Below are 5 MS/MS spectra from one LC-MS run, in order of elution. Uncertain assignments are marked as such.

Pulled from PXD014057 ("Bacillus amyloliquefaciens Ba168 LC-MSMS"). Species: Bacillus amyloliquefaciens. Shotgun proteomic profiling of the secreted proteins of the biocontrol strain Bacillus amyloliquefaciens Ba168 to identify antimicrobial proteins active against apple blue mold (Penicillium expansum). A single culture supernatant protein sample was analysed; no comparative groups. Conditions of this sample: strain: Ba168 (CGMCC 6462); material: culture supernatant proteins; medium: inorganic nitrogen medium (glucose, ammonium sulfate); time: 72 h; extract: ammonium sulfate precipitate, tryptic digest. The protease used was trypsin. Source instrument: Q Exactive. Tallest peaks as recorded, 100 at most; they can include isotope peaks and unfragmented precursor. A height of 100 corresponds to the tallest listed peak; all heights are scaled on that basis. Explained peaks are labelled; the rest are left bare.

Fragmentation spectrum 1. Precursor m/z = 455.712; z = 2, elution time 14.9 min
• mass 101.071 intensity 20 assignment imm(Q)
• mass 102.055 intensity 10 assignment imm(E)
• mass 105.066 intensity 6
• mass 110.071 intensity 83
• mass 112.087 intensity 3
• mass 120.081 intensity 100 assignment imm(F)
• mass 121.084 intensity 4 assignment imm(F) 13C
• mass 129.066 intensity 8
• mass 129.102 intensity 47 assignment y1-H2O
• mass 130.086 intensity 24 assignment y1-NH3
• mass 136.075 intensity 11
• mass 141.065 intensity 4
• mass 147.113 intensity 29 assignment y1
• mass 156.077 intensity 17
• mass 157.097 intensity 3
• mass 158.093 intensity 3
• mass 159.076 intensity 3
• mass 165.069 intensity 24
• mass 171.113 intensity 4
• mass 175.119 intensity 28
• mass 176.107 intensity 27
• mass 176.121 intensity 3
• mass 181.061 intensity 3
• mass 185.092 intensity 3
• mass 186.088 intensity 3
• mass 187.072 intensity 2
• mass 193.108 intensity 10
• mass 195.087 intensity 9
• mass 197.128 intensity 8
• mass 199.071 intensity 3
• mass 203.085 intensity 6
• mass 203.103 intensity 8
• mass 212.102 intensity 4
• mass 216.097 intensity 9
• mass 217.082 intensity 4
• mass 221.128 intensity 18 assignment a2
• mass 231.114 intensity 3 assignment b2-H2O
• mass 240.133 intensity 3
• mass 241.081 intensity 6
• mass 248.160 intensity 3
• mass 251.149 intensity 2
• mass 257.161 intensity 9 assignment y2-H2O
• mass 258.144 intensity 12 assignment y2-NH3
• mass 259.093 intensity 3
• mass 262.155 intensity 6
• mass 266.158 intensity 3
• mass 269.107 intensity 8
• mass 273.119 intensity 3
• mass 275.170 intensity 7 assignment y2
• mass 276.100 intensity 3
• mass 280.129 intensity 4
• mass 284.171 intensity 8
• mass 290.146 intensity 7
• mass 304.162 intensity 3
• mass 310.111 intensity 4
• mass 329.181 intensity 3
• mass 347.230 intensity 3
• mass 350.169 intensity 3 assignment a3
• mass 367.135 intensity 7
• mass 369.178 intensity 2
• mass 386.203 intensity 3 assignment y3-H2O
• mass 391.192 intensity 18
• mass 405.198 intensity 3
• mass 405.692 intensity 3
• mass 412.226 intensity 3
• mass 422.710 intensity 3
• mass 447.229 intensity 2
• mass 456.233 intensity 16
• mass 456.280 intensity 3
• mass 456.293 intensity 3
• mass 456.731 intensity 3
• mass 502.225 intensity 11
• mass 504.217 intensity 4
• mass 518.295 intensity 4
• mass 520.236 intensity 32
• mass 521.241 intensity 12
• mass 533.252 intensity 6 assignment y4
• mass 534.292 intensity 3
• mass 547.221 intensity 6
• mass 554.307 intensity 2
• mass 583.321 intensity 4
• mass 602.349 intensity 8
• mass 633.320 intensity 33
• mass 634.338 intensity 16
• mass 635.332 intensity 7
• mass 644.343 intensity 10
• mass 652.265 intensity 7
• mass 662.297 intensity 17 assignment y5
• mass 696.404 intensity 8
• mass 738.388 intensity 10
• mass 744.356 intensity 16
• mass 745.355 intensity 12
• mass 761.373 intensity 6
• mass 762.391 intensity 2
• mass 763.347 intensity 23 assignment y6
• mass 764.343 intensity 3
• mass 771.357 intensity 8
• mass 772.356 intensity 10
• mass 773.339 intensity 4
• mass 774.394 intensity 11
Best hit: FTEEEQK 0.85
Explained intensity: 33%
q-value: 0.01
Further peaks fit a co-eluting peptide: HGDGPTSLK, 2+, precursor 456.23. Ions: b2 195.087, b3 310.111, y3 347.230, b4 367.135, y6 602.349, b7 652.265, y8 774.394

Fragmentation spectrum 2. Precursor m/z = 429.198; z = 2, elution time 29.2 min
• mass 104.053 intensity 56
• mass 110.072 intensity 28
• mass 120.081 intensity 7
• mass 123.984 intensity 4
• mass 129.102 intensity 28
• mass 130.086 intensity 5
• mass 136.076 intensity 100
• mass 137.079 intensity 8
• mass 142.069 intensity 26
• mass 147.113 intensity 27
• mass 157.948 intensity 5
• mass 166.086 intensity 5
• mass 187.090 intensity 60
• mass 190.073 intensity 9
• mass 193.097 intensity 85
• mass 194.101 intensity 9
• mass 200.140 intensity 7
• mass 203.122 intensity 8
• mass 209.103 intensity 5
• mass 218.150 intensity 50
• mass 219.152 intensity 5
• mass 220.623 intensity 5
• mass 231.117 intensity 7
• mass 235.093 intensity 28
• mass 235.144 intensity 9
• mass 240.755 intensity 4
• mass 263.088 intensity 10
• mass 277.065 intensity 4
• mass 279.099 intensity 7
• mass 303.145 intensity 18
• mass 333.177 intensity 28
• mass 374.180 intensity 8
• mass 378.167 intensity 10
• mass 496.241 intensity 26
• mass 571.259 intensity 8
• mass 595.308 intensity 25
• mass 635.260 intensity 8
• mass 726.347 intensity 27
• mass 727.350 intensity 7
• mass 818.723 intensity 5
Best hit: not identified

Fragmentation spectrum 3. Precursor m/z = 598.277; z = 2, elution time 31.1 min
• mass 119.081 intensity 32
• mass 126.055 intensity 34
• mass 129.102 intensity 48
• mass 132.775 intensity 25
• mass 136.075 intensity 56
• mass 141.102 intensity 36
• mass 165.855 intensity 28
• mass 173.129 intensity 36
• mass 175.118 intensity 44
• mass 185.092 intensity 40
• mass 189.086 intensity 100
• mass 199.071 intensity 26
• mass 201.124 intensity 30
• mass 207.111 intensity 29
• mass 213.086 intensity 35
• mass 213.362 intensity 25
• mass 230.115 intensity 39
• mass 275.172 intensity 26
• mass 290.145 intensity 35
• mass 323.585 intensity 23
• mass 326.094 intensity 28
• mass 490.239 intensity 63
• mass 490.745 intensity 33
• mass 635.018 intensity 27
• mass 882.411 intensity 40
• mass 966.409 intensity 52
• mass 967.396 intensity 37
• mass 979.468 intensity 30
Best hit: none found

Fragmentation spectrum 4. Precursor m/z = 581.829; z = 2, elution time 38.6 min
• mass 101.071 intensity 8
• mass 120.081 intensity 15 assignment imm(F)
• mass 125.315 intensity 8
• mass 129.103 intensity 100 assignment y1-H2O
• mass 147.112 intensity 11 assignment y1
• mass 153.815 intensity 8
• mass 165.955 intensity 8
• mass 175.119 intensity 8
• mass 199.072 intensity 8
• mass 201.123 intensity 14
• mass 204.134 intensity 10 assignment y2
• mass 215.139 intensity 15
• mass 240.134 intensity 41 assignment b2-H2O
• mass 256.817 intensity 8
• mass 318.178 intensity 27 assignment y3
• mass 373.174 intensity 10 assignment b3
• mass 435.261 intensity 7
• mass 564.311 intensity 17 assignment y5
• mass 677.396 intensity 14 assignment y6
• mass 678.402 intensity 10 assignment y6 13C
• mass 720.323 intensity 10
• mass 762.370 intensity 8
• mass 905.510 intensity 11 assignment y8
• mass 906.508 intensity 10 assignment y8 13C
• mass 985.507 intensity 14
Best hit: EKDIIFVNGK 0.99
Explained intensity: 69%
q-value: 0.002

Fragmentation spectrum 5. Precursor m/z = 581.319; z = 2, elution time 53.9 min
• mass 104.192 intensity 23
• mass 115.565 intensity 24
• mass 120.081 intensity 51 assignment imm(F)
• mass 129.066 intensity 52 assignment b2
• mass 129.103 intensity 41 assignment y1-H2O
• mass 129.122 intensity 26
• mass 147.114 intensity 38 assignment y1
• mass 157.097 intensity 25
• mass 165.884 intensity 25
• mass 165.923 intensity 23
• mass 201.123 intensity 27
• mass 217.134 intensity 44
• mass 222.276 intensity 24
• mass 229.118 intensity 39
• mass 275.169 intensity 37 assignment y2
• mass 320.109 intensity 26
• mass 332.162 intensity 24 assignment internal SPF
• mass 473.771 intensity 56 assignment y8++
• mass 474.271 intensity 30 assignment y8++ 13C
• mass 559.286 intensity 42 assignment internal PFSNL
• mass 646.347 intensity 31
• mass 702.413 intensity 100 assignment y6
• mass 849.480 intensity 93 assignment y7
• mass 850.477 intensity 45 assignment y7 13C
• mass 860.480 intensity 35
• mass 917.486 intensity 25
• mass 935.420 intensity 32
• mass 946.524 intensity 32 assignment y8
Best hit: AGSPFSNLLQK 0.90
Explained intensity: 60%
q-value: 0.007